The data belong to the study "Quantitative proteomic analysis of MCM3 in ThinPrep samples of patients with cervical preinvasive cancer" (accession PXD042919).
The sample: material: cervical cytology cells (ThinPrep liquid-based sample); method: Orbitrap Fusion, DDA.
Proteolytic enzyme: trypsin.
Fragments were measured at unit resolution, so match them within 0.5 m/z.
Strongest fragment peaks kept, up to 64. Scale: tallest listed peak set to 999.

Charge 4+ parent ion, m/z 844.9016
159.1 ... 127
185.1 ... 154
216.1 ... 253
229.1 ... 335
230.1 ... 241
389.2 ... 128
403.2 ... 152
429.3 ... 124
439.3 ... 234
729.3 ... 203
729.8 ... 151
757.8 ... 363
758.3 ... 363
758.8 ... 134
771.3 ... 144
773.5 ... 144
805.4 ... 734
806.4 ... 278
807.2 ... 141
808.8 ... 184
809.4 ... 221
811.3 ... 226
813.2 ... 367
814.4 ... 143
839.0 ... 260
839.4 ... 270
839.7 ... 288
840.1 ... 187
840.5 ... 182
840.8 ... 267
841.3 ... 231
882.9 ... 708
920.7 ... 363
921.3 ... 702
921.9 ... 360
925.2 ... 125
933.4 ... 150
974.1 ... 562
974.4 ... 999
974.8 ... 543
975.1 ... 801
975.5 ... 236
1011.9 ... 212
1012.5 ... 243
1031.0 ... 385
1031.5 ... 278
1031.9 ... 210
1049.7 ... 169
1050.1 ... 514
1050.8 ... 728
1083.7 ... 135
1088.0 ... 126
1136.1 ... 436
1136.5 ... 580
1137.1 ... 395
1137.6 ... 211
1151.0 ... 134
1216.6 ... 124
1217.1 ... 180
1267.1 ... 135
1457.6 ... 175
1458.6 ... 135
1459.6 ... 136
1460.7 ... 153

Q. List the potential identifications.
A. GATGGLC(+57.02)DLTC(+57.02)PPTKVYKPC(+57.02)GPIQPATC(+57.02)NSR
Assignment confidence: 99%

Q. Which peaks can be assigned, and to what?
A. 805.4 [y7] | 403.2 [y7++] | 933.4 [y8] | 1457.6 [y13] | 729.3 [y13++] | 1088.0 [y19++] | 1136.5 [y20++] | 757.8 [y20+++] | 1216.6 [y21++] | 811.3 [y21+++] | 1267.1 [y22++] | 882.9 [y23+++] | 1460.7 [y25++] | 974.4 [y25+++] | 1011.9 [y26+++] | 1031.0 [y27+++] | 1050.1 [y28+++] | 1083.7 [y29+++] | 439.3 [b6-H2O] | 429.3 [a6] | 806.4 [y7 isotope] | 1458.6 [y13 isotope]